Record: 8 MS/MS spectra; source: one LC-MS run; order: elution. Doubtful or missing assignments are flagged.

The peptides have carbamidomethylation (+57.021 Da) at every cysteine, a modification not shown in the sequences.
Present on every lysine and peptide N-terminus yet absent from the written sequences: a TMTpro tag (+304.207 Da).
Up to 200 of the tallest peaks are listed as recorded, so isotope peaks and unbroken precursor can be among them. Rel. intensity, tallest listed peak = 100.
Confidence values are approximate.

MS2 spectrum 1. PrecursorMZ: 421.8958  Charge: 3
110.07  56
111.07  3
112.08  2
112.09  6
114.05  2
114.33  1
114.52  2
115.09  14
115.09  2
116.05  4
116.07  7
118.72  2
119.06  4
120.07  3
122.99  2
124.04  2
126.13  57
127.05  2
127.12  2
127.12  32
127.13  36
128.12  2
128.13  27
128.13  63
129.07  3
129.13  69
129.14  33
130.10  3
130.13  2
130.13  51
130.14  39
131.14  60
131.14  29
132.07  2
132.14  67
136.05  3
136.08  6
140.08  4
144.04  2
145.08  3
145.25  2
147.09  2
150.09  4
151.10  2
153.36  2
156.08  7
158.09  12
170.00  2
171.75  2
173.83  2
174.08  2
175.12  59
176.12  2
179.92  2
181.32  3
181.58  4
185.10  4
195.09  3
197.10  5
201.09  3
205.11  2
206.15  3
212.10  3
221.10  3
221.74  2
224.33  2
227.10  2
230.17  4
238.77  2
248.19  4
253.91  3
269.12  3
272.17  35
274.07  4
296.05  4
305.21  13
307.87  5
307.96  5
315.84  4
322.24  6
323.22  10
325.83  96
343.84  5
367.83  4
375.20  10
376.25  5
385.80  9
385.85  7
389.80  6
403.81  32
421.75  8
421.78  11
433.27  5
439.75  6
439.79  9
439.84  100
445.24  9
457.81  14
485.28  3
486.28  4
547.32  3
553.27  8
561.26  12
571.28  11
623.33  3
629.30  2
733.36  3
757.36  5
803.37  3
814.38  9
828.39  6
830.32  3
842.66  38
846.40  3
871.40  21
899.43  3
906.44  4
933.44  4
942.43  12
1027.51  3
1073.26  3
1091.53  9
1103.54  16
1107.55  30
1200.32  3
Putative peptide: AGGGRGEAER
Conf.: medium
Peak annotations:
* 175.12 = y1+
* 375.20 = y3+
* 561.26 = y5+
* 376.25 = b1+
* 433.27 = b2+
* 547.32 = b4+
* 445.24 = b7++
* 158.09 = y1-NH3+
* 757.36 = y7-NH3+
* 814.38 = y8-NH3+
* 871.40 = y9-NH3+
* 112.09 = R-NH3 immonium
* 305.21 = tag ion
* 126.13 = reporter ion
* 127.12 = reporter ion
* 127.12 = reporter ion
* 127.13 = reporter ion
* 128.12 = reporter ion
* 128.13 = reporter ion
* 128.13 = reporter ion
* 129.13 = reporter ion
* 129.14 = reporter ion
* 130.13 = reporter ion
* 130.13 = reporter ion
* 130.14 = reporter ion
* 131.14 = reporter ion
* 131.14 = reporter ion
* 132.14 = reporter ion
* 176.12 = y1+ iso1

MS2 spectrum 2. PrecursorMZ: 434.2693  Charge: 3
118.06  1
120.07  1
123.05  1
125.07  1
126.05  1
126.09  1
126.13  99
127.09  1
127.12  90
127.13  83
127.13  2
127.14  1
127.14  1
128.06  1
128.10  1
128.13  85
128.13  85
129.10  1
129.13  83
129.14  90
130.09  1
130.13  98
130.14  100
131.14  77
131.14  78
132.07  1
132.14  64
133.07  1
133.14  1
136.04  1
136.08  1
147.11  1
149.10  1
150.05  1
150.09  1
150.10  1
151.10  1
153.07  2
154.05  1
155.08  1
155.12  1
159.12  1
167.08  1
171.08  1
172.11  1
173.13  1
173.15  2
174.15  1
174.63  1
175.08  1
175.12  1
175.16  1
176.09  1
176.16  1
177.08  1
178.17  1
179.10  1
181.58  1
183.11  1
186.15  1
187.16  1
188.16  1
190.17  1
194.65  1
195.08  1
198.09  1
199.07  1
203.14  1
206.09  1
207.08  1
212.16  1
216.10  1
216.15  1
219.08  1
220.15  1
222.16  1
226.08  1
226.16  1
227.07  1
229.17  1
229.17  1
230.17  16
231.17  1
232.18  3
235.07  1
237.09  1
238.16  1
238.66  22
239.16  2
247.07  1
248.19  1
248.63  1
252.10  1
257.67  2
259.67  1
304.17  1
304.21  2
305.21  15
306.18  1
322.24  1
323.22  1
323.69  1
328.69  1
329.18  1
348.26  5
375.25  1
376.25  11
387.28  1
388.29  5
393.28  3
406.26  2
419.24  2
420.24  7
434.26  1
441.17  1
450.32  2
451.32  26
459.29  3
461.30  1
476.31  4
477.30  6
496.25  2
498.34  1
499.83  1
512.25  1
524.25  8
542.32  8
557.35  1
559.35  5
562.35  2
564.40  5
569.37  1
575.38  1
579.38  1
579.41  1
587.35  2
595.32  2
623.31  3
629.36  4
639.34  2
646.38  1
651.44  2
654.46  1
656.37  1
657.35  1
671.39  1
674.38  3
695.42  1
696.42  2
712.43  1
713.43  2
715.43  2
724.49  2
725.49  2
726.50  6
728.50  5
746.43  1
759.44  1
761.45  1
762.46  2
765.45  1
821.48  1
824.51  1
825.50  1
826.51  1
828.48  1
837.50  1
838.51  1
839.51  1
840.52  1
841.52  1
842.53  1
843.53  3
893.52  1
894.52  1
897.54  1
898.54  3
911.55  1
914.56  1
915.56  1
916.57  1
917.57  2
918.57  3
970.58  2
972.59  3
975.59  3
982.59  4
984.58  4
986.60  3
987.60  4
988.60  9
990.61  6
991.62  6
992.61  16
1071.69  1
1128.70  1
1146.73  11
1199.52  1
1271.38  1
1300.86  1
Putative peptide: no peptide assigned

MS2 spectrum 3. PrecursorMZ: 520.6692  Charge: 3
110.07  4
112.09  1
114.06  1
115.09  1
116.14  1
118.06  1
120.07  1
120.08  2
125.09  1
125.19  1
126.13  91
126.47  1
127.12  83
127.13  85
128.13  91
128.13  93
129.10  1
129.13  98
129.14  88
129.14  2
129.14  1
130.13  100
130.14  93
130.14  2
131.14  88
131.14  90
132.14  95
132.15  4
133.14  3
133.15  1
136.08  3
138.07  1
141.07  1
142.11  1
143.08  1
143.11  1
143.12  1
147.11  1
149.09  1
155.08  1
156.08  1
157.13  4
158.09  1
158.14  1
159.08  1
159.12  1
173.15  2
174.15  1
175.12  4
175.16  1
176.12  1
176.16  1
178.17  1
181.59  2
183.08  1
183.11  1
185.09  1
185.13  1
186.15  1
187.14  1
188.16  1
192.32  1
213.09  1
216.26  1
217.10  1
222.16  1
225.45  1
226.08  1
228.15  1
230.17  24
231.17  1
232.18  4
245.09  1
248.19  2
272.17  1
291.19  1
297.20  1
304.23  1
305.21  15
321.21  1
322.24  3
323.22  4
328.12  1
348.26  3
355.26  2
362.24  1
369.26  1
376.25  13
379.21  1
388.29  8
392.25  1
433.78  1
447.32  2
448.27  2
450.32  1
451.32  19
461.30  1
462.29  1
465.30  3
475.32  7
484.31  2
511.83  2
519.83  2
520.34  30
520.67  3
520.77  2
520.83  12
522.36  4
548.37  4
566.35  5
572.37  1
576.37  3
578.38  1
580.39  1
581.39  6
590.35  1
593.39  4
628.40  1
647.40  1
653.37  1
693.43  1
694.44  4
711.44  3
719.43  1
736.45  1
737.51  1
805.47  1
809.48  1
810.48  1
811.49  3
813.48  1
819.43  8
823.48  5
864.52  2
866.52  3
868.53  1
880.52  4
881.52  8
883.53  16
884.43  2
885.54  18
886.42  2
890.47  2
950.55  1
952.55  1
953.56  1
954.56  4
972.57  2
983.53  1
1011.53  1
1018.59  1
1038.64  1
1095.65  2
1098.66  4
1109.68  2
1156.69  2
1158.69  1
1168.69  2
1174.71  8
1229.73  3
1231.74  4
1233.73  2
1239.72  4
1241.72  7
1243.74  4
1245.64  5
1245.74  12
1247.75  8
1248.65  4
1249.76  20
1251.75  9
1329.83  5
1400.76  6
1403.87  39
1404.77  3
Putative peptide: unknown

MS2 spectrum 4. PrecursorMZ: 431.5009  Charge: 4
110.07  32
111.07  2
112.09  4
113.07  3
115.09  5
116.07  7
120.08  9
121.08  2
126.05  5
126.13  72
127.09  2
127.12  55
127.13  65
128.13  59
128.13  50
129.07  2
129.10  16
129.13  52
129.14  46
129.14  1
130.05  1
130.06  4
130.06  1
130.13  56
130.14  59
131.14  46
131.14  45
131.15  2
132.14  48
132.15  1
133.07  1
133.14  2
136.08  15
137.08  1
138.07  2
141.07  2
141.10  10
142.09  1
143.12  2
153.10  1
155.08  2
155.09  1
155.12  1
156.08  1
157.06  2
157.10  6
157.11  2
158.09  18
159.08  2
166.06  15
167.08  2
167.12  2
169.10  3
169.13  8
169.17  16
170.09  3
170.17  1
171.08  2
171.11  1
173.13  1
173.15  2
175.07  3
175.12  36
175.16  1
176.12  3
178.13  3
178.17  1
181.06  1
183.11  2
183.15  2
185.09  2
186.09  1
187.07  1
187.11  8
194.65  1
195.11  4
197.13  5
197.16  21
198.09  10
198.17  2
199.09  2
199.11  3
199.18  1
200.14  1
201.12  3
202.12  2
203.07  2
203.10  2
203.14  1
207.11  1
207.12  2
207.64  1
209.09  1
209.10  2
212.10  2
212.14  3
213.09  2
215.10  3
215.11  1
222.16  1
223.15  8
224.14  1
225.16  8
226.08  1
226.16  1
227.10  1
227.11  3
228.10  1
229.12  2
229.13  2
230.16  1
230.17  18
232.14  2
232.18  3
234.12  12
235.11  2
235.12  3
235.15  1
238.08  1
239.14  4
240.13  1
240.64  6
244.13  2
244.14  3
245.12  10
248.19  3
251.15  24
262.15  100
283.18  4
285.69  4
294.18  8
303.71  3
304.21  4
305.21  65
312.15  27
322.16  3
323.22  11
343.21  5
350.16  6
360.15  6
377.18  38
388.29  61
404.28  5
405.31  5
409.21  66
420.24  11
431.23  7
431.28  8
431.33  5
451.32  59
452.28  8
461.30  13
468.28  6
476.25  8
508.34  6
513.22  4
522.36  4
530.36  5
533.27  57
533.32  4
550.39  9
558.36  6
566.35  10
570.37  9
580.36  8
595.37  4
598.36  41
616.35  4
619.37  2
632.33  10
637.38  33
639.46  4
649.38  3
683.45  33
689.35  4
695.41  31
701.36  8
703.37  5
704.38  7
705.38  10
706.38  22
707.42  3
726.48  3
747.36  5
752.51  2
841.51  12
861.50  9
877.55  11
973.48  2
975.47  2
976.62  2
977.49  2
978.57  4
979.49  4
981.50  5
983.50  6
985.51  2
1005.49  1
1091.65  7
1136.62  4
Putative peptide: unidentified

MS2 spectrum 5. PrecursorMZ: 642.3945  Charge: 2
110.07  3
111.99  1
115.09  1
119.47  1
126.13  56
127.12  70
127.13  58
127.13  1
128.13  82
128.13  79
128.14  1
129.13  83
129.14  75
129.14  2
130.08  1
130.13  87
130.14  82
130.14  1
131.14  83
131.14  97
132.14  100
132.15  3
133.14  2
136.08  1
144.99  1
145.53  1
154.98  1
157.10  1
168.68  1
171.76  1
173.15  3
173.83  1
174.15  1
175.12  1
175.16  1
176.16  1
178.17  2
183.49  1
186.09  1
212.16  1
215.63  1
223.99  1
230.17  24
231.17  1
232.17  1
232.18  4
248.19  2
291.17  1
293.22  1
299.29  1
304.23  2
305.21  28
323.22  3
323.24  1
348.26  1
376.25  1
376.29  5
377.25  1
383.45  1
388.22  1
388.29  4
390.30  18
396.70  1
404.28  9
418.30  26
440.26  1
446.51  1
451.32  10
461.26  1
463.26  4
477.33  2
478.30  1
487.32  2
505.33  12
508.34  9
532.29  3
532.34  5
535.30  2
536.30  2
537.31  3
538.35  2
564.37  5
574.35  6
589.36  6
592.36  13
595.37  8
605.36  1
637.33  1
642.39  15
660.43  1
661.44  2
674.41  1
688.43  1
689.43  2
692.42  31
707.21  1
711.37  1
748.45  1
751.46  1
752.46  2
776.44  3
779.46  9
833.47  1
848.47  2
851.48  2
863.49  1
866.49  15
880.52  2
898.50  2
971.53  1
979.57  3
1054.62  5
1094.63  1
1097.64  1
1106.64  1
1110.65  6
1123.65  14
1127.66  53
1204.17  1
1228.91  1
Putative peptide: ISSPSGK
Conf.: fairly high
Chemical formula: C44[13C]14H100N10[15N]4O17
Peak annotations:
* 451.32 = y1+
* 508.34 = y2+
* 595.37 = y3+
* 692.42 = y4+
* 779.46 = y5+
* 866.49 = y6+
* 418.30 = b1+
* 505.33 = b2+
* 592.36 = b3+
* 776.44 = b5+
* 833.47 = b6+
* 674.41 = y4-H2O+
* 848.47 = y6-H2O+
* 487.32 = b2-H2O+
* 574.35 = b3-H2O+
* 390.30 = a1+
* 477.33 = a2+
* 564.37 = a3+
* 748.45 = a5+
* 642.39 = parent++
* 305.21 = tag ion
* 126.13 = reporter ion
* 127.12 = reporter ion
* 127.13 = reporter ion
* 127.13 = reporter ion
* 128.13 = reporter ion
* 128.13 = reporter ion
* 128.14 = reporter ion
* 129.13 = reporter ion
* 129.14 = reporter ion
* 129.14 = reporter ion
* 130.13 = reporter ion
* 130.14 = reporter ion
* 130.14 = reporter ion
* 131.14 = reporter ion
* 131.14 = reporter ion
* 132.14 = reporter ion
* 132.15 = reporter ion
* 133.14 = reporter ion

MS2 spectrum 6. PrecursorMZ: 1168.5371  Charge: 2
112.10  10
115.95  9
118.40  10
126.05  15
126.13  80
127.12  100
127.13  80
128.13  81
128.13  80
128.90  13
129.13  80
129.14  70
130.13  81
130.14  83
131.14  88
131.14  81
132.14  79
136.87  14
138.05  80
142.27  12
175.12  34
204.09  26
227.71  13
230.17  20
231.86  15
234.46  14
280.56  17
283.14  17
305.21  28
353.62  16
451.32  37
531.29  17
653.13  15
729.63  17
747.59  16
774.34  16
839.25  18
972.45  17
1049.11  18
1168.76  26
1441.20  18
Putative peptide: no confident match

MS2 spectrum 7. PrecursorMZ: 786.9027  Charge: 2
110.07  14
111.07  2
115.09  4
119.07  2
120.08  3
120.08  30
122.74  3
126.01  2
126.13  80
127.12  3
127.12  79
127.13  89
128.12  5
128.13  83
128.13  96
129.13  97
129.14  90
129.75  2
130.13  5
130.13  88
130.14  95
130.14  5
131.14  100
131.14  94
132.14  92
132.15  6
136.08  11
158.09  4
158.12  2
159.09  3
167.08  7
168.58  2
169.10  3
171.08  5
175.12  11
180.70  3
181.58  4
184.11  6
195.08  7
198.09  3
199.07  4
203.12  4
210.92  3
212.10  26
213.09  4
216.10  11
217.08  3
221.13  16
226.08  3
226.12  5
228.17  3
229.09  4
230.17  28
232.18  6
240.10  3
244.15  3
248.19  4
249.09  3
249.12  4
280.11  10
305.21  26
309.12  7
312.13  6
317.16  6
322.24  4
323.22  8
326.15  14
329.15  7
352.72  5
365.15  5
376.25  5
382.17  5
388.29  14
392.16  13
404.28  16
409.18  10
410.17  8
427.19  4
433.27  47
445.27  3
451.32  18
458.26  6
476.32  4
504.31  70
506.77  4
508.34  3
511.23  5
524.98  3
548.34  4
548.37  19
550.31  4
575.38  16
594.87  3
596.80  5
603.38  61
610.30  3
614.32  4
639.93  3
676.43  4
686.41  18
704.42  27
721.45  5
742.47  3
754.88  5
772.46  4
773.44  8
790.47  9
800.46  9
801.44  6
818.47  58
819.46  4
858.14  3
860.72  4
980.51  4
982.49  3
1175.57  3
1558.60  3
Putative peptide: no reliable match

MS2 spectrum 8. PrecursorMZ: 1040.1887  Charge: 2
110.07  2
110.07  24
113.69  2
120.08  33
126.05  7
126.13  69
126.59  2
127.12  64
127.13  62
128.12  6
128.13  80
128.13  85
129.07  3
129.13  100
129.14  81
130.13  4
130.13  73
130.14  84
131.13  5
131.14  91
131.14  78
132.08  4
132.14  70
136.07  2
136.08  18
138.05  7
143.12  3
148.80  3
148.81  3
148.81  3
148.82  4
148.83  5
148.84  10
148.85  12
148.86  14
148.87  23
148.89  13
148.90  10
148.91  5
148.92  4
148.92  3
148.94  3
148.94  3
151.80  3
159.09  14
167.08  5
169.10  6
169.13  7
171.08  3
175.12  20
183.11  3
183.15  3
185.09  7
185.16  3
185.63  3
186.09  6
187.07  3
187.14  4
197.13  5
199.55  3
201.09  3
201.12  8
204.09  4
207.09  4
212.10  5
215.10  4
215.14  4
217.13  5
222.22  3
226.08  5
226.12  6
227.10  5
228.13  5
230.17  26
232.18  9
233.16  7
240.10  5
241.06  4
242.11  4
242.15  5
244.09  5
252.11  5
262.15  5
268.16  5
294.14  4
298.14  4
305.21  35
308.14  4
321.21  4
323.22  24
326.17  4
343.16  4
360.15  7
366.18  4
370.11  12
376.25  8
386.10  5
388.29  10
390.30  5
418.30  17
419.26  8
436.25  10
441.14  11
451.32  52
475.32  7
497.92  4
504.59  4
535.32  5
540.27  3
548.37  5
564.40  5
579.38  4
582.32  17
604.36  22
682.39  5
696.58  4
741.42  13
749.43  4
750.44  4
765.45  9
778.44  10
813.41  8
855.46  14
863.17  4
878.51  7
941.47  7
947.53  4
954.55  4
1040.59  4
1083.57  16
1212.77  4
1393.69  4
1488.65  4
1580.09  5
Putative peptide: no reliable match

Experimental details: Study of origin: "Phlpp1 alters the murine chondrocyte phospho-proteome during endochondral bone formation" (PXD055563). The analysed material came from Mus musculus. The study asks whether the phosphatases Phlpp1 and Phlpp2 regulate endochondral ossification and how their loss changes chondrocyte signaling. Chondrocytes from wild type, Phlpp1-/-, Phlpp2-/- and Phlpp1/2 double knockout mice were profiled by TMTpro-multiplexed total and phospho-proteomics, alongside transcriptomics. Experimental condition: material: chondrocytes; extract: total protein (unenriched); fraction: 12. Peptides were produced with trypsin as the protease. For these measurements the instrument was Orbitrap Fusion Lumos.